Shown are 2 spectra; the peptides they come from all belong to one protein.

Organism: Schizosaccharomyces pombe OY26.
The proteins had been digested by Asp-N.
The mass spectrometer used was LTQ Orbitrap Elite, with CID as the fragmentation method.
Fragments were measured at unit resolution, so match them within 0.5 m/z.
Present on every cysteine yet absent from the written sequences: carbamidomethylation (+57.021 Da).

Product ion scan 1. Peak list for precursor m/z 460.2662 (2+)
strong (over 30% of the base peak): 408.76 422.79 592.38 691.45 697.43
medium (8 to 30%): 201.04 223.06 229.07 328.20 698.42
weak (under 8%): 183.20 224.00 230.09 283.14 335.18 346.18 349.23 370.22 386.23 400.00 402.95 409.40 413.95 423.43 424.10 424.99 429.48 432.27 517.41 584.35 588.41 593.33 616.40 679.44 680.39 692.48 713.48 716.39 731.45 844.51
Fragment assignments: 223.06 is y2 +FG | 592.38 is y5 +KQI | 691.45 is y6 +V | 346.18 is y6++ | 229.07 is b2 +DL | 328.20 is b3 +V | 584.35 is b5 +KQ | 697.43 is b6 +I | 349.23 is b6++ | 844.51 is b7 +F | 422.79 is b7++ | 679.44 is b6-H2O | 201.04 is a2 | 593.33 is y5 13C | 692.48 is y6 13C | 698.42 is b6 13C
Candidate sequences:
#1 DLVKQIFG (99%)

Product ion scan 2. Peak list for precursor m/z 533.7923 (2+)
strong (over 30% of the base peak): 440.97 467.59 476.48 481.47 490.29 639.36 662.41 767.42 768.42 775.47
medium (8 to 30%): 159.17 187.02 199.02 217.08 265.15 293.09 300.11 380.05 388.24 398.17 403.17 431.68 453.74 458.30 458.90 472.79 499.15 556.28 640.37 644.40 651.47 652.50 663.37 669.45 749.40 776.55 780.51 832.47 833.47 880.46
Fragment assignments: 398.17 is y3 +YES | 639.36 is y5 +KI | 767.42 is y6 +K | 880.46 is y7 +I | 440.97 is y7++ | 476.48 is y8++ +A | 187.02 is b2 +DA | 300.11 is b3 +I | 556.28 is b5 +KK | 669.45 is b6 +I | 832.47 is b7 +Y | 481.47 is b8++ +E | 217.08 is y2-H2O | 749.40 is y6-H2O | 651.47 is b6-H2O | 159.17 is a2 | 640.37 is y5 13C | 768.42 is y6 13C | 833.47 is b7 13C
Candidate sequences:
#1 DAIKKIYES (99%)

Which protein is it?
Threonine synthase (thrc, Q42598).

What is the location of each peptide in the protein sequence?
DLVKQIFG (212-219), DAIKKIYES (406-414).

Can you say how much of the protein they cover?
3% of the sequence (17 out of 514 residues).